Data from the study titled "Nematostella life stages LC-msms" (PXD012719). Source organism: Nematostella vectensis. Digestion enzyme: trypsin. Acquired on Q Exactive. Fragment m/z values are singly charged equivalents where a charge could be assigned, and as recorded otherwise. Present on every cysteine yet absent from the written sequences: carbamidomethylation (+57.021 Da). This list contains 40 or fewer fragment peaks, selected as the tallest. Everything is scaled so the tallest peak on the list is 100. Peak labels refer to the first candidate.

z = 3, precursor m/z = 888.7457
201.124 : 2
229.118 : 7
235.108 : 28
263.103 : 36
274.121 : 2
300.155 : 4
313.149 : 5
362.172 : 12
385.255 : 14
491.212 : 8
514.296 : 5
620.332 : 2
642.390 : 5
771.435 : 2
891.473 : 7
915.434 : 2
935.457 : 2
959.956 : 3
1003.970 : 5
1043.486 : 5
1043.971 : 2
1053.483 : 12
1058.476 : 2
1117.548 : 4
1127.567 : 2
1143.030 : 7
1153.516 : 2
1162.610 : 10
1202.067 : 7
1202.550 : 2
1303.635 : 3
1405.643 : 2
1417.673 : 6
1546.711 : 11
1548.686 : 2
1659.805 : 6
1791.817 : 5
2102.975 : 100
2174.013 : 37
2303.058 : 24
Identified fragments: y3 (385.255), y4 (514.296), y5 (642.390), y6 (771.435), y8 (1117.548), y9 (1303.635), y10 (1417.673), y11 (1546.711), y12 (1659.805), y14++ (959.956), y16 (2102.975), y17 (2174.013), y18 (2303.058), b2 (263.103), b3 (362.172), b4 (491.212), y16-NH3++ (1043.486), y18-H2O++ (1143.030), a2 (235.108), internal-VE-CO (201.124), internal-VE (229.118), internal-VEA (300.155), internal-PSQ (313.149)
Top candidate: DFVEAPSQMLENWCWEKEPLR - 99%
Modifications: only the fixed ones
Molecular formula: C119H174N30O36S2
Calculated mass: 2663.2148 Da
Precursor mass error: +0.2 ppm
Share of listed intensity explained: 83%
Bond coverage: 14 of 20
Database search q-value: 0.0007
Source protein: Peptidase M3A/M3B catalytic domain-containing protein (NEMVEDRAFT_v1g178888, A7RJZ8)
Protein positions: 485-505
Stretches of unproven order: D1-F2, P6-S7, Q8-M9, C14-W15, P19-R21